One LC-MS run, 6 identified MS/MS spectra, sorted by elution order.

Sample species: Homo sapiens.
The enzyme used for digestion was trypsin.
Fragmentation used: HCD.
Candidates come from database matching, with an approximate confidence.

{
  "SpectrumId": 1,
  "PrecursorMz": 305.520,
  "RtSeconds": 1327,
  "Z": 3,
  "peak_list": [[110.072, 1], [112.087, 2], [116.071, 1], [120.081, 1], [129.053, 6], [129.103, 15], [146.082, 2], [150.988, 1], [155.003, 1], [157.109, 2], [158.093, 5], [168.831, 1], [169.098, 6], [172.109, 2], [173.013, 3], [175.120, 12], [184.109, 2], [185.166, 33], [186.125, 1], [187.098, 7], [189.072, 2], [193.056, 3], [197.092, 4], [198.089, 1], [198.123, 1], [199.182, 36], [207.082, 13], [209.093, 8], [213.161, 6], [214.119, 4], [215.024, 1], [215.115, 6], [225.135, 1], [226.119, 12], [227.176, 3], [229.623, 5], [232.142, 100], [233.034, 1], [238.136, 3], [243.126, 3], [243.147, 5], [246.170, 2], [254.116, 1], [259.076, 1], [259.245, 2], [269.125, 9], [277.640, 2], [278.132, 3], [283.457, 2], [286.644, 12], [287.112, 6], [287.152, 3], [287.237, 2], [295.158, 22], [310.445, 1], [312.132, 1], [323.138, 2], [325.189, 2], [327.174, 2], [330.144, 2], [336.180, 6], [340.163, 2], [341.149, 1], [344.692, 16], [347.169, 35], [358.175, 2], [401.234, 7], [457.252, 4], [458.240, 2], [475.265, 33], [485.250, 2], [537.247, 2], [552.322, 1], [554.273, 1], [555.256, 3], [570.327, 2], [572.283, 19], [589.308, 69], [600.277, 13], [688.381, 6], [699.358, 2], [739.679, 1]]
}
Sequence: LLVNKDGR
Estimated confidence: 0.99
Formula: C39H71N13O12
Monoisotopic mass: 913.5345 Da
Peak labels:
imm(R-NH3)	112.087
y1-H2O	157.109
y1-NH3	158.093
y1	175.120
internal-LV-CO	185.166
internal-VN-CO	186.125
a2	199.182
internal-LV	213.161
internal-VN	214.119
y2-NH3	215.115
b2	227.176
y4-NH3^2+	229.623
y2	232.142
y4^2+	238.136
internal-NK	243.147
y5-NH3^2+	286.644
y5^2+	295.158
y3-NH3	330.144
y6-NH3^2+	336.180
y6^2+	344.692
y3	347.169
internal-NKD	358.175
y7^2+	401.234
y4-H2O	457.252
y4-NH3	458.240
y4	475.265
y5-NH3	572.283
y5	589.308
y6	688.381

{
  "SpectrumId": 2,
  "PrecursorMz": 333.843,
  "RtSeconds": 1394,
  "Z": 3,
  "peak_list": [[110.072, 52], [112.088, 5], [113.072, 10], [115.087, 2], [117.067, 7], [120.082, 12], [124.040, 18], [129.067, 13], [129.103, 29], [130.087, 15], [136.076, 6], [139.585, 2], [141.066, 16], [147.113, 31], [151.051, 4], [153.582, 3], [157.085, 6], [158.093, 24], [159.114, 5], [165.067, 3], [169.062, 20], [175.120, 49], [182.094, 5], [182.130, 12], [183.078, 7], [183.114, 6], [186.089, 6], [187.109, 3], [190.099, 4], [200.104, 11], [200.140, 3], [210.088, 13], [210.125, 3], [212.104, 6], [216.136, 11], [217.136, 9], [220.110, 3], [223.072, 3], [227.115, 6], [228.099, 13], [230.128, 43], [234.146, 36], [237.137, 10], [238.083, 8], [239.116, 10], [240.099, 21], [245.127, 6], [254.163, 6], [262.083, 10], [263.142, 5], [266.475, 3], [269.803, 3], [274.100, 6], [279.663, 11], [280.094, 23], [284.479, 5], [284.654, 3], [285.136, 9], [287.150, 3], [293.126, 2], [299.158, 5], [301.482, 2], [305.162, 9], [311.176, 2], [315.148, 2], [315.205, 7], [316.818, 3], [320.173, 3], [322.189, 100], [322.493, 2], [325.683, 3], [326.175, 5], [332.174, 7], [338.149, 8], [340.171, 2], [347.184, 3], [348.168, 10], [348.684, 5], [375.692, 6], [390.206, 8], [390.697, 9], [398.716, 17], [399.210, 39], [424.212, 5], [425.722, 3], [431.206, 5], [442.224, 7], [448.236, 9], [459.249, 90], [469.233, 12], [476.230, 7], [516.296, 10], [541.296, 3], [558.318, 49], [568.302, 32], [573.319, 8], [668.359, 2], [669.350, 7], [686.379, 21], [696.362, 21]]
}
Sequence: NAQQVHFR
Estimated confidence: 0.99
Formula: C43H66N16O12
Monoisotopic mass: 998.5046 Da
Peak labels:
imm(H)	110.072
imm(R-NH3)	112.088
imm(F)	120.082
a2	158.093
b2-NH3	169.062
y1	175.120
b2	186.089
internal-AQ	200.104
y3^2+	230.128
internal-VH	237.137
y4^2+	279.663
internal-HF	285.136
y2-NH3	305.162
y2	322.189
y6-NH3^2+	399.210
y3-NH3	442.224
y3	459.249
y4-NH3	541.296
y4	558.318
y5-NH3	669.350
y5	686.379

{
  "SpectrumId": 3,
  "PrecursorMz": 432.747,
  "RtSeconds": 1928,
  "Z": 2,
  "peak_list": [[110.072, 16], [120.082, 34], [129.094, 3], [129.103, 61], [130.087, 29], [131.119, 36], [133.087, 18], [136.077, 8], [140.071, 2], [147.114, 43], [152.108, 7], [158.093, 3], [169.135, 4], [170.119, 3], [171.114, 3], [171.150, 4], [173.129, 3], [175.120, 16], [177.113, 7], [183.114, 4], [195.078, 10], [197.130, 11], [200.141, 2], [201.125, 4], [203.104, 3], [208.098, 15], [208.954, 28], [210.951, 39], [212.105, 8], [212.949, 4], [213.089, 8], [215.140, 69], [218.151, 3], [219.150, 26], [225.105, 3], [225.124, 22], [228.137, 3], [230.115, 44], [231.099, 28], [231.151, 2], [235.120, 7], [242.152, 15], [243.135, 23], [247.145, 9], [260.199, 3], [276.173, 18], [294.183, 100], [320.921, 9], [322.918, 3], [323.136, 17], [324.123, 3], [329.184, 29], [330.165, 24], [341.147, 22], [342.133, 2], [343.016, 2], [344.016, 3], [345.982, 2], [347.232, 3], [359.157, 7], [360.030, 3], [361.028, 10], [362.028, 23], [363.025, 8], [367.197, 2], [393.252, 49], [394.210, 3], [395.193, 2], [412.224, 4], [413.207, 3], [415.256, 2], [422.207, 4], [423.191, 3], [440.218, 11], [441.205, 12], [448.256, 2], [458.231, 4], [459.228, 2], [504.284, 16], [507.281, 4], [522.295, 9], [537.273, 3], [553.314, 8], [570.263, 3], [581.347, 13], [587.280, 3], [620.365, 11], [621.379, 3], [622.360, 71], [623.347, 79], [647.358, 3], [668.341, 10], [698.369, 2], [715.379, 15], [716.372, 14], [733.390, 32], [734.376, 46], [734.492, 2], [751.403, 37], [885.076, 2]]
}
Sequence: LQTQ(deam)VFK
Estimated confidence: 0.99
Formula: C40H65N9O12
Monoisotopic mass: 863.4753 Da
Peak labels:
imm(F)	120.082
y1-H2O	129.103
y1-NH3	130.087
y1	147.114
b2-NH3	225.124
b2	242.152
y2-H2O	276.173
y2	294.183
internal-TQ(deam)V	330.165
internal-QTQ(deam)-H2O	341.147
internal-QTQ(deam)	359.157
y6-H2O^2+	367.197
y3	393.252
internal-QTQ(deam)V	458.231
y4-H2O	504.284
y4	522.295
y5	623.347
y6-H2O	733.390
y6-NH3	734.376
y6	751.403

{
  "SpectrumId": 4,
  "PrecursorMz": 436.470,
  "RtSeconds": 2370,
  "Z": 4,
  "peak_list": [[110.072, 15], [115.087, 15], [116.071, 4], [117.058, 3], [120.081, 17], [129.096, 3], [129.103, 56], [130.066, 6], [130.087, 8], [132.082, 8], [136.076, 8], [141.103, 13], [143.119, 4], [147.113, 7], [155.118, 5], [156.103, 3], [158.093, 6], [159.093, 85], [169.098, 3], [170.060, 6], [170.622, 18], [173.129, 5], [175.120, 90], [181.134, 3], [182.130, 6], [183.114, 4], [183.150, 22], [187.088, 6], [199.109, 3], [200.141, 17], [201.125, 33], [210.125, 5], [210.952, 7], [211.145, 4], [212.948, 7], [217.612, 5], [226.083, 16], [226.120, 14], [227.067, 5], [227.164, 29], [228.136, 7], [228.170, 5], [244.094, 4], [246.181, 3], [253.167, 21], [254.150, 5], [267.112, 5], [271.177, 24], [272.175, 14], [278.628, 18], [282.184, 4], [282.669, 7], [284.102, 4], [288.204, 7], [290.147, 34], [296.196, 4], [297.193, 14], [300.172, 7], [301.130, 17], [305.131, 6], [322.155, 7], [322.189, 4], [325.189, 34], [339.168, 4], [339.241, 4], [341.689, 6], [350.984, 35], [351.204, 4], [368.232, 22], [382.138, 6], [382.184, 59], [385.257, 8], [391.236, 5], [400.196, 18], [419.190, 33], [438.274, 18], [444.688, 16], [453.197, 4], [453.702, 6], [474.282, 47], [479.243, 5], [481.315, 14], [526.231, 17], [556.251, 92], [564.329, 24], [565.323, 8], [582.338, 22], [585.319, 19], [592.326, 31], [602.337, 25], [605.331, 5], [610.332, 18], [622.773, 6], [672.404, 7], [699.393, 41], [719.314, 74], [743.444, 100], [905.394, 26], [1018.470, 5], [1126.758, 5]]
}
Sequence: AKAPIQ(deam)DIWYHEDR
Estimated confidence: 0.95
Formula: C79H115N21O24
Monoisotopic mass: 1741.8424 Da
Peak labels:
imm(H)	110.072
imm(Y)	136.076
y1-NH3	158.093
imm(W)	159.093
y1	175.120
b2-H2O	182.130
b2-NH3	183.114
b2	200.141
b3-H2O	253.167
b3-NH3	254.150
b3	271.177
y4^2+	278.628
internal-API	282.184
y2	290.147
internal-KAP	297.193
b4-NH3	351.204
b4	368.232
internal-HED	382.138
y3	419.190
y6-NH3^2+	444.688
y6^2+	453.197
b5	481.315
y4	556.251
y9-H2O^2+	622.773
y5	719.314
y6	905.394
y7	1018.470

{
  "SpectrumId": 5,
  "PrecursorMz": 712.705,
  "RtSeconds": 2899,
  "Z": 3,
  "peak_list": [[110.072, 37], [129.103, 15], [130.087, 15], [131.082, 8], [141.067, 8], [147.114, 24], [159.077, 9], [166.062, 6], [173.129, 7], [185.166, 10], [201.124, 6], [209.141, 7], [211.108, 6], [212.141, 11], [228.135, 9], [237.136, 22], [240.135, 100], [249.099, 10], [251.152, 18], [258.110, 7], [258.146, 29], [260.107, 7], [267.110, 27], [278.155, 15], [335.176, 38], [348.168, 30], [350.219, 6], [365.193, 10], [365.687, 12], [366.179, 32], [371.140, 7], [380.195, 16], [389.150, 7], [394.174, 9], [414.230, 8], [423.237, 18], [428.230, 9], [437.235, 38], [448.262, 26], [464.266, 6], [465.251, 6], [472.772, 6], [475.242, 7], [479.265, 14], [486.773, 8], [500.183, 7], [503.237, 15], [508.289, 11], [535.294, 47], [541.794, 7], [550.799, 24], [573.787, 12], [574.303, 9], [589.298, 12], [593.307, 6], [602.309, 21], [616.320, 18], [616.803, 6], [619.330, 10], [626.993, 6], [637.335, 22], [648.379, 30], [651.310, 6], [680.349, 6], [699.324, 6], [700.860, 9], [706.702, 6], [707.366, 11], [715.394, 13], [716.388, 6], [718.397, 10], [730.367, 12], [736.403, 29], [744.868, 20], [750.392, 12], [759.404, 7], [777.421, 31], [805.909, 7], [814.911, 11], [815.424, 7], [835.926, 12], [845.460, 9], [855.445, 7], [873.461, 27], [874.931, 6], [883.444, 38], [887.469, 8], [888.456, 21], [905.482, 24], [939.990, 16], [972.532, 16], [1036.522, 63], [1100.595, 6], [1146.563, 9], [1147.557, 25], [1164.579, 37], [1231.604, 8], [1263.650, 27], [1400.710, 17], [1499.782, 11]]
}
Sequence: GTVIHEVHVQMQELSLGMK
Estimated confidence: 0.99
Formula: C92H154N26O28S2
Monoisotopic mass: 2135.0867 Da
Peak labels:
imm(H)	110.072
y1-H2O	129.103
y1-NH3	130.087
a2	131.082
b2-H2O	141.067
y1	147.114
b2	159.077
internal-TV-CO	173.129
internal-TV	201.124
internal-VH-CO	209.141
internal-VQ	228.135
internal-VH	237.136
b3-H2O	240.135
internal-HE-H2O	249.099
internal-IH	251.152
internal-QE	258.110
b3	258.146
internal-QM	260.107
internal-HE	267.110
y2	278.155
y3	335.176
internal-HEV-H2O	348.168
internal-VIH	350.219
internal-HVQ	365.193
internal-HEV	366.179
internal-MQE-H2O	371.140
internal-IHE	380.195
internal-MQE	389.150
b8-H2O^2+	428.230
b8^2+	437.235
y4	448.262
internal-VHVQ	464.266
internal-EVHV	465.251
internal-VIHE	479.265
b9^2+	486.773
internal-HEVH	503.237
b5	508.289
y5	535.294
b10-H2O^2+	541.794
b10^2+	550.799
y10-H2O^2+	573.787
b11^2+	616.320
y16^3+	626.993
b6	637.335
y6	648.379
b12^2+	680.349
y12^2+	700.860
parent-H2O^3+	706.702
b7-H2O	718.397
b7	736.403
b13^2+	744.868
y13^2+	750.392
y7-H2O	759.404
y7	777.421
y14-H2O^2+	805.909
y14^2+	814.911
b15-H2O^2+	835.926
b8-H2O	855.445
b8	873.461
y15-NH3^2+	874.931
y15^2+	883.444
y8-H2O	887.469
y8-NH3	888.456
y8	905.482
y16^2+	939.990
b9	972.532
y9	1036.522
b10	1100.595
y10-H2O	1146.563
y10-NH3	1147.557
y10	1164.579
y11	1263.650
y12	1400.710
y13	1499.782

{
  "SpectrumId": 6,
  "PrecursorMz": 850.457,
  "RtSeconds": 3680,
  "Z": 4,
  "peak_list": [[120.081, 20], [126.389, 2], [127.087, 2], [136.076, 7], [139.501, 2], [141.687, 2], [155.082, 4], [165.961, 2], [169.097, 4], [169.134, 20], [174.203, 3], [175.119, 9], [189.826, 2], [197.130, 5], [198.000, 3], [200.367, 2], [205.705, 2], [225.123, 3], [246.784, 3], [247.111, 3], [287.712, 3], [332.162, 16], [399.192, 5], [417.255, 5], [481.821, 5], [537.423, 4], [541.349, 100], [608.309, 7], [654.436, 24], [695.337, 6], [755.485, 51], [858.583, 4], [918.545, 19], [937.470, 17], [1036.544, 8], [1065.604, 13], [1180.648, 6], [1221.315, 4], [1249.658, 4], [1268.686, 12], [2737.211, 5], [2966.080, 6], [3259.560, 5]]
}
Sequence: PAYLYSLEVQLTAQTSLGPVSDFYTLPVGIR
Estimated confidence: 0.90
Formula: C158H244N36O47
Monoisotopic mass: 3397.7810 Da
Peak labels:
imm(F)	120.081
internal-GP-CO	127.087
imm(Y)	136.076
internal-GP	155.082
b2	169.097
internal-PV-CO	169.134
y1	175.119
internal-PV	197.130
b3	332.162
internal-PVSD	399.192
y5	541.349
b5	608.309
y6	654.436
b6	695.337
y7	755.485
y8	918.545
b8	937.470
b9	1036.544
y9	1065.604
y10	1180.648
y11-H2O	1249.658